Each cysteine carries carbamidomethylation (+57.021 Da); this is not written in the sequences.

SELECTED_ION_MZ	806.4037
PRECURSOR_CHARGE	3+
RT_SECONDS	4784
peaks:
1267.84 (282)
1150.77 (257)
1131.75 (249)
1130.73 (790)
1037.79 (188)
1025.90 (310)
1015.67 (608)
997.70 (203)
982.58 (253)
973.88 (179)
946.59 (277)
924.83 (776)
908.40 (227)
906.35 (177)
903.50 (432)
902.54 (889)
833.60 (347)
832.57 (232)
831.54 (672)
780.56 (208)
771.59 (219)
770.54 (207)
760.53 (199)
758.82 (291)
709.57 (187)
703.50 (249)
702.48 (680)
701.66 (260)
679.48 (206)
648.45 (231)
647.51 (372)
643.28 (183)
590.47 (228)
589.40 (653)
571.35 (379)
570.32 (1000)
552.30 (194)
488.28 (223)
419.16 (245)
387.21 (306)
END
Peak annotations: y3 (387.21), y4 (488.28), y5 (589.40), y6 (702.48), y7 (831.54), y8 (902.54), y9 (1015.67), y10 (1130.73), y11 (1267.84), y16++ (924.83), y18++ (1025.90), b5 (570.32), b7 (780.56), b10 (1150.77), b13++ (758.82), y9-H2O (997.70), b5-H2O (552.30), b5 isotope (571.35), y5 isotope (590.47), y6 isotope (703.50), y7 isotope (832.57), y8 isotope (903.50), y10 isotope (1131.75)
Rank 1: [Gln->pyro-Glu]-QQKSDPIQELHDLAEITTPDR
Probability: 99%
Next best: none
Mods: cyclisation to pyroglutamate on the N-terminus
Molecular formula: C103H165N29O38
Bonds covered: 12 of 20
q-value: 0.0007
Measured neutral mass: 2416.189 Da

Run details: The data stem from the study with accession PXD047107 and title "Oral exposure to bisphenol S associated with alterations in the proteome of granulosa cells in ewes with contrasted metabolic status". Derived from Ovis aries. Sample details: strain: Ile-de-France; material: granulosa cells from preovulatory follicles; fraction: gel band 3. Protein cleavage by trypsin. The instrument was LTQ Orbitrap Velos. The fragment scans are low resolution (about ±0.5 m/z).